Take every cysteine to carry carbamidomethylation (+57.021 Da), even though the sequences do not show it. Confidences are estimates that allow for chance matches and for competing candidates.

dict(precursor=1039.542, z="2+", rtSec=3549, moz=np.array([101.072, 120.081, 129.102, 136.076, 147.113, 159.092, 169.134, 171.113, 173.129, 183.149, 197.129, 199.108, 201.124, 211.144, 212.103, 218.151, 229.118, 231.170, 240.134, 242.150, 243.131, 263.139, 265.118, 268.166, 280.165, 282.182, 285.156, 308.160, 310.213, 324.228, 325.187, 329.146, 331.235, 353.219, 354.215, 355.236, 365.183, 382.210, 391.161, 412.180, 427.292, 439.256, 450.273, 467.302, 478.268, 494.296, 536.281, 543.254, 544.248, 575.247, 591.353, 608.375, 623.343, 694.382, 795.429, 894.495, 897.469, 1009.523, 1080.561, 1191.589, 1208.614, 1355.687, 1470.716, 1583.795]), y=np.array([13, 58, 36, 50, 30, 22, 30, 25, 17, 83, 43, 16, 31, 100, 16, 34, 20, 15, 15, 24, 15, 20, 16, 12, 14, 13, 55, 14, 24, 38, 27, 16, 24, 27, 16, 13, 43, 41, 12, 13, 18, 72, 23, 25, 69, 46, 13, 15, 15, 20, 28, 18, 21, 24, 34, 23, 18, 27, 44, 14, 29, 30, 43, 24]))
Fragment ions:
* 147.11 = y1 +K
* 218.15 = y2 +A
* 331.24 = y3 +L
* 494.30 = y4 +Y
* 623.34 = y5 +E
* 694.38 = y6 +A
* 795.43 = y7 +T
* 894.50 = y8 +V
* 1009.52 = y9 +D
* 1080.56 = y10 +A
* 1208.61 = y11 +Q
* 1355.69 = y12 +F
* 1470.72 = y13 +D
* 1583.80 = y14 +L
* 897.47 = y16^2 +PL
* 171.11 = b2 +LG
* 285.16 = b3 +N
* 382.21 = b4 +P
* 608.38 = b6 +LL
* 129.10 = y1-H2O
* 201.12 = y2-NH3
* 1191.59 = y11-NH3
* 365.18 = b4-NH3
* 478.27 = b5-NH3
* 591.35 = b6-NH3
* 354.22 = a4
* 183.15 = int(PL-CO)
* 211.14 = int(PL)
* 212.10 = int(NP)
* 229.12 = int(LD)
* 324.23 = int(PLL)
* 325.19 = int(NPL)
* 391.16 = int(DFQ)
* 439.26 = int(PLLD)
* 101.07 = imm. Q
* 120.08 = imm. F
* 136.08 = imm. Y
Candidates:
* LGNPLLDFQADVTAEYLAK (0.99)
Formula: C95H148N22O30
Theoretical neutral mass: 2077.0732 Da
Intensity explained: 72%
Backbone bonds with an ion: 17 of 18
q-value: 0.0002
From protein: Adenosine kinase (ADO1, P47143)
Residues: 8-26
Species: Saccharomyces cerevisiae
Peptide ends: one end was not made by the enzyme

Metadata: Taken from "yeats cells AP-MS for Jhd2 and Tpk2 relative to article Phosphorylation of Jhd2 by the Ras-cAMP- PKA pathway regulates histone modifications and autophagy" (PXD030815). The sample derives from Saccharomyces cerevisiae. Proteins were cut into peptides with trypsin. Spectra were acquired by HCD fragmentation; the instrument was Q Exactive HF.